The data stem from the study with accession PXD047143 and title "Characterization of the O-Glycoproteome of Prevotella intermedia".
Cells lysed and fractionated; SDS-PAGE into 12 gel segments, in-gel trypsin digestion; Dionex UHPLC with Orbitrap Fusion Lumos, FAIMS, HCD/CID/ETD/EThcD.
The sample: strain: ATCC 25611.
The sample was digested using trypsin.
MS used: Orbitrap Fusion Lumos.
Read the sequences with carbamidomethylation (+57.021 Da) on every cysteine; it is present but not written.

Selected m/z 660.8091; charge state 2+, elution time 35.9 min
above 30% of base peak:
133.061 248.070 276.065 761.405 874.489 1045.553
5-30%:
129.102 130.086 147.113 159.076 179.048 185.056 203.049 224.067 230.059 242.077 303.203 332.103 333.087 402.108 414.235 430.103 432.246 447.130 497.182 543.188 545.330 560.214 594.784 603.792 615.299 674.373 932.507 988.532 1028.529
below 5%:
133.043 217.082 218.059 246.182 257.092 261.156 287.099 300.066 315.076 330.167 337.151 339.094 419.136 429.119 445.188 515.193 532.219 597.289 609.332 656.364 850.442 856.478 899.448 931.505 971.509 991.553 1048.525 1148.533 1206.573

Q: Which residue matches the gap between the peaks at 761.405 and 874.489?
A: A difference of 113.084 is observed; it matches leucine or isoleucine (L/I), residue mass 113.084.

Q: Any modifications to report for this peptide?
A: Yes. Present: deamidation on N1.

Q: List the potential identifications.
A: N[Deamidated]CGNLSEIEGVK - confident, 99%

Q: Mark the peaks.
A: y1-H2O (129.102), y1-NH3 (130.086), imm. C(cam) (133.043), y1 (147.113), int(SE) (217.082), int(CG) (218.059), y2 (246.182), a2 (248.070), b2 (276.065), y3 (303.203), b3-H2O (315.076), int(LSE) (330.167), int(CGN) (332.103), b3 (333.087), y4-H2O (414.235), a4 (419.136), b4-H2O (429.119), b4-NH3 (430.103), y4 (432.246), int(CGNL) (445.188), b4 (447.130), a5 (532.219), b5-NH3 (543.188), y5 (545.330), b5 (560.214), y11-NH3^2 (594.784), y6-H2O (656.364), y6 (674.373), y7 (761.405), y8-H2O (856.478), y8 (874.489), y9-NH3 (971.509), y9 (988.532), y10-NH3 (1028.529), y10 (1045.553)